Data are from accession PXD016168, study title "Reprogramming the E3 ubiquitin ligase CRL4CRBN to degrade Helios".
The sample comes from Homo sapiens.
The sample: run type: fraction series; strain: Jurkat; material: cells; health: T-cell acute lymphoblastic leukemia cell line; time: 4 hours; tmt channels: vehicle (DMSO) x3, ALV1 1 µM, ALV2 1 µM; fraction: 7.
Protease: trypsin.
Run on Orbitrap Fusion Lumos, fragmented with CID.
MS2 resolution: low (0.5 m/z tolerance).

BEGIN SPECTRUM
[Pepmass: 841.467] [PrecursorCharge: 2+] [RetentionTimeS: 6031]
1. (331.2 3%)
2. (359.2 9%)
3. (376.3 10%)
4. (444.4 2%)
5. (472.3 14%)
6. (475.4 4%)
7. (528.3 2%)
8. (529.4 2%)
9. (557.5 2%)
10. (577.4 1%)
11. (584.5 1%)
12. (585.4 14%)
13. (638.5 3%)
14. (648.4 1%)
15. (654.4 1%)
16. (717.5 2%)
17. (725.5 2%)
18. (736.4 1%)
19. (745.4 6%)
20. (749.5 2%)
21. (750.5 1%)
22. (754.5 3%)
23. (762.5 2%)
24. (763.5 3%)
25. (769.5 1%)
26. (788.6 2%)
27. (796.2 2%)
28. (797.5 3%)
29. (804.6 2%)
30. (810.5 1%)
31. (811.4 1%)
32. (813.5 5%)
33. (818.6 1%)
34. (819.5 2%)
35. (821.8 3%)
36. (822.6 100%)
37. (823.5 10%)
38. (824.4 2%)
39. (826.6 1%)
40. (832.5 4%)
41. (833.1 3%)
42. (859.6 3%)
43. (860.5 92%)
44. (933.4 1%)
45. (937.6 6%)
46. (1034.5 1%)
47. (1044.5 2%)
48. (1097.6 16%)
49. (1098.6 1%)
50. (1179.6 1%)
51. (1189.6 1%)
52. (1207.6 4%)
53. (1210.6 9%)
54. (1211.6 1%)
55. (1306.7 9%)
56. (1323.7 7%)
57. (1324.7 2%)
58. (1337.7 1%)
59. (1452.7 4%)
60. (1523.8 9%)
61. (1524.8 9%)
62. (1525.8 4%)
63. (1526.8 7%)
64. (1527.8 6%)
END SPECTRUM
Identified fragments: 376.3 = y1+, 475.4 = y2+, 638.5 = y3+, 725.5 = y4+, 822.6 = y5+, 937.6 = y6+, 1097.6 = y7+, 1210.6 = y8+, 1323.7 = y9+, 359.2 = b1+, 472.3 = b2+, 585.4 = b3+, 745.4 = b4+, 860.5 = b5+, 1044.5 = b7+, 1207.6 = b8+, 1306.7 = b9+, 804.6 = y5-H2O+, 331.2 = a1+, 444.4 = a2+, 557.5 = a3+, 823.5 = y5+ M+1, 1098.6 = y7+ M+1, 1211.6 = y8+ M+1, 1324.7 = y9+ M+1
Proposed sequence: [+229.1629]-Q[+0.9840]LIC[+57.0215]DPSYVK[+229.1629]
Confidence: 0.99
Formula: C70[13C]8H126N14[15N]2O22S
Monoisotopic mass: 1680.9162 Da
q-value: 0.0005
Protein: Rab GDP dissociation inhibitor beta (GDI2, P50395)
Organism: Homo sapiens
Residues the ladder does not order: none